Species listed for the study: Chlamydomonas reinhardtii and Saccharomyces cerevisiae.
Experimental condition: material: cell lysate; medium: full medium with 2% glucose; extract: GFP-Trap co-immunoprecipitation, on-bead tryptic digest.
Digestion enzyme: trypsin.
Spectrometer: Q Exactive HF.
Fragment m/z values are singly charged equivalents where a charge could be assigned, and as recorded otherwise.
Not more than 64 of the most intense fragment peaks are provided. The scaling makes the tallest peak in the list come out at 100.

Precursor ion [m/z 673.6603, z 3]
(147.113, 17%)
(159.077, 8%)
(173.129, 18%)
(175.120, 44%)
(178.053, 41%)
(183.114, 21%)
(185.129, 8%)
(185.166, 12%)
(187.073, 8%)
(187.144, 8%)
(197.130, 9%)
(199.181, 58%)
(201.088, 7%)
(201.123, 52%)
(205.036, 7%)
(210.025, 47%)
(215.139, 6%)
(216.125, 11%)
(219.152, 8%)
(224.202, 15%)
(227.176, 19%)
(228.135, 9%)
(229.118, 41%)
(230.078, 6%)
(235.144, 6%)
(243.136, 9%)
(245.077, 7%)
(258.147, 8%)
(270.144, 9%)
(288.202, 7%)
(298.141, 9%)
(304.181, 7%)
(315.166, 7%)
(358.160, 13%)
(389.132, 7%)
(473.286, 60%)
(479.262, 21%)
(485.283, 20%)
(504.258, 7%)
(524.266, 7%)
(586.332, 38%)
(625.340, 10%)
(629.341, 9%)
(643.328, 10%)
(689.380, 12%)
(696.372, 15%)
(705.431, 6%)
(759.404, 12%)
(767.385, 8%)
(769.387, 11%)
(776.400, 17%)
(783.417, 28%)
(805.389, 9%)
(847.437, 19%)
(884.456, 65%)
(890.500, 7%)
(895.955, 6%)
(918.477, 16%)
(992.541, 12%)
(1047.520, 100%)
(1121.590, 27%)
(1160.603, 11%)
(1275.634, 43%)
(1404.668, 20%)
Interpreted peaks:
y1	175.12
y2	288.20
y5	625.34
y6	696.37
y7	783.42
y8	884.46
y9	1047.52
y9²⁺	524.27
y10	1160.60
y11	1275.63
y12	1404.67
b2	229.12
a2	201.12
LED internal	358.16
DADS internal	389.13
Peptide call: IDADSLEDIYTSAHEAIR, firm
Modified residues: none
Share of listed intensity explained: 39%
Bond coverage: 11 of 17
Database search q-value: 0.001
Residues the ladder does not order: I1-D2, A3-L6, H14-A16